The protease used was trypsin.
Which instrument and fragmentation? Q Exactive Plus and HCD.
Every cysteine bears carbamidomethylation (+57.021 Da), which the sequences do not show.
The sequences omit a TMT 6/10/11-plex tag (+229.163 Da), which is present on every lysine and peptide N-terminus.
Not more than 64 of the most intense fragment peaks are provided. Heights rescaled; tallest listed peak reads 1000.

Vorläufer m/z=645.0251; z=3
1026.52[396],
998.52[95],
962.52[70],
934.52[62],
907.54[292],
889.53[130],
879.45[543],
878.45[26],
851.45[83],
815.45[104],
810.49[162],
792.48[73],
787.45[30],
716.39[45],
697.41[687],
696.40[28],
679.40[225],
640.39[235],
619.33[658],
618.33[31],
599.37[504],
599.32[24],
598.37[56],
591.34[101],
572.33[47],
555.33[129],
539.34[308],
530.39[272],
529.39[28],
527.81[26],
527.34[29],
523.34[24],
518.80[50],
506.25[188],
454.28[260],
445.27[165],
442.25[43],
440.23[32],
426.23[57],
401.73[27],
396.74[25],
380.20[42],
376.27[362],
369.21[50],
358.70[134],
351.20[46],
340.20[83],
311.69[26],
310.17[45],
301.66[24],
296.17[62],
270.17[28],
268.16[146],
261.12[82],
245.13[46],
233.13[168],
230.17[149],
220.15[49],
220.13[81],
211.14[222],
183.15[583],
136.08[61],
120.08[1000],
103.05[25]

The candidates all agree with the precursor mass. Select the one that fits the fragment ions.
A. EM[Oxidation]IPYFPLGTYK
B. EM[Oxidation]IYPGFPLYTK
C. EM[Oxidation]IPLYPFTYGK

A fits best.

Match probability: 0.99
Interpreted peaks:
  120.08 Imm-F
  136.08 Imm-Y
  183.15 internal IP-CO
  211.14 internal IP
  230.17 tag ion
  233.13 internal PY-CO
  245.13 internal FP
  261.12 internal PY
  268.16 internal PLG
  270.17 y2++
  311.69 y3-H2O++
  340.20 y4-H2O++
  369.21 internal PLGT
  376.27 y1+
  396.74 y5-H2O++
  442.25 b2-CH4SO+
  445.27 y6-H2O++
  454.28 y6++
  506.25 b2+
  518.80 y7-H2O++
  527.81 y7++
  539.34 y2+
  555.33 b3-CH4SO+
  591.34 a3+
  618.33 internal PYFPL
  619.33 b3+
  640.39 y3+
  679.40 y4-H2O+
  697.41 y4+
  716.39 b4+
  792.48 y5-H2O+
  810.49 y5+
  815.45 b5-CH4SO+
  851.45 a5+
  879.45 b5+
  889.53 y6-H2O+
  907.54 y6+
  962.52 b6-CH4SO+
  998.52 a6+
  1026.52 b6+